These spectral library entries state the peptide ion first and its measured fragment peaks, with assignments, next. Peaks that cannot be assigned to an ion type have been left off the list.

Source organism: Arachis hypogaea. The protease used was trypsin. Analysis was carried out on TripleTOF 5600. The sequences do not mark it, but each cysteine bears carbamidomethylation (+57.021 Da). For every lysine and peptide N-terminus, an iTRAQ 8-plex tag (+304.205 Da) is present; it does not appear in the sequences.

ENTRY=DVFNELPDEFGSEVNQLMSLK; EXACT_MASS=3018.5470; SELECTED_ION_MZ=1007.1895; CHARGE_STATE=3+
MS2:
305.214 14 = tag ion, 342.130 55 = int(PDE), 420.236 73 = b1, 451.313 84 = y1, 519.305 56 = b2, 546.213 10 = int(PDEFG), 564.401 10 = y2, 651.433 15 = y3
666.382 25 = b3, 780.418 36 = b4, 782.472 22 = y4, 881.466 19 = a5, 891.443 8 = b5-H2O, 895.554 16 = y5, 909.459 100 = b5, 1022.544 49 = b6
1137.652 14 = y7, 1363.672 11 = b9
Estimated probability: 0.99

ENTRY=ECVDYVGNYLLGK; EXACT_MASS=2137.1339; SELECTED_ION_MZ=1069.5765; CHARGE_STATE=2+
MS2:
136.074 33 = imm(Y), 434.250 63 = b1, 451.320 90 = y1, 508.331 100 = y2, 566.299 23 = a2, 594.277 33 = b2, 621.414 43 = y3, 665.359 27 = a3
734.511 37 = y4, 808.376 87 = b4, 971.454 30 = b5, 1241.589 67 = b8, 1330.743 36 = y9, 1404.641 53 = b9, 1445.800 33 = y10
Estimated probability: 0.99

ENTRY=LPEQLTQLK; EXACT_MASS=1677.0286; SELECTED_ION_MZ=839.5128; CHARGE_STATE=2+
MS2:
305.208 10 = tag ion, 355.161 5 = int(PEQ), 390.299 8 = a1, 418.294 67 = b1, 451.312 13 = y1, 468.243 2 = int(PEQL), 564.399 6 = y2, 644.394 2 = b3
675.429 1 = y3-NH3, 692.454 3 = y3, 793.501 4 = y4, 885.528 4 = b5, 906.578 2 = y5, 1034.633 2 = y6, 1243.698 1 = y8-NH3, 1260.740 47 = y8
1678.014 100 = p
Estimated probability: 0.99